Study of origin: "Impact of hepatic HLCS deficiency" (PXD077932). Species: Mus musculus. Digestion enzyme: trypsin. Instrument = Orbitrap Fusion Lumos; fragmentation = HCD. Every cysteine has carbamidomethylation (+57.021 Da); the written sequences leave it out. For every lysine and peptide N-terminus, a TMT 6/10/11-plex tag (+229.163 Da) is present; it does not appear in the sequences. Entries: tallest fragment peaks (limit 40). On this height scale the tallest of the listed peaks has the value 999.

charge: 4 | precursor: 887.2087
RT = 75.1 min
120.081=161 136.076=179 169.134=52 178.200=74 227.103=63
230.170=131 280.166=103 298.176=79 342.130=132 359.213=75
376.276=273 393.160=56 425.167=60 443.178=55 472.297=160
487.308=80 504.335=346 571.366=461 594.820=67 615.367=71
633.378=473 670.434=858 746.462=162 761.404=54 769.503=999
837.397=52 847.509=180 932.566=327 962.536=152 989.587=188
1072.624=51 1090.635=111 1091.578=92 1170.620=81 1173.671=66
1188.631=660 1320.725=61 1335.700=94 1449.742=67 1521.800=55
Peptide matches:
* ELVVVYGTTENSPVTFMNFPEDTLEQK | almost certain
Calculated mass: 3544.8053 Da
Precursor error: +0.1 ppm
Bonds covered: 20 of 26
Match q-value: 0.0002
Organism: Mus musculus
Observed mass: 3544.806 Da
Order taken from the database: T9-E10, N11-S12, P13-M17
Peak annotations:
376.276	y1
504.335	y2
633.378	y3
746.462	y4
847.509	y5
962.536	y6
1091.578	y7
1188.631	y8
594.820	y8++
1335.700	y9
1449.742	y10
359.213	b1
472.297	b2
571.366	b3
670.434	b4
769.503	b5
932.566	b6
989.587	b7
1090.635	b8
1320.725	b10
1521.800	b12
487.308	y2-NH3
615.367	y3-H2O
1170.620	y8-H2O
1072.624	b8-H2O
1173.671	b9-H2O
227.103	int. PE
280.166	int. PVT-H2O
298.176	int. PVT
342.130	int. PED
393.160	int. FMN
443.178	int. PEDT
120.081	imm F
136.076	imm Y
230.170	tag ion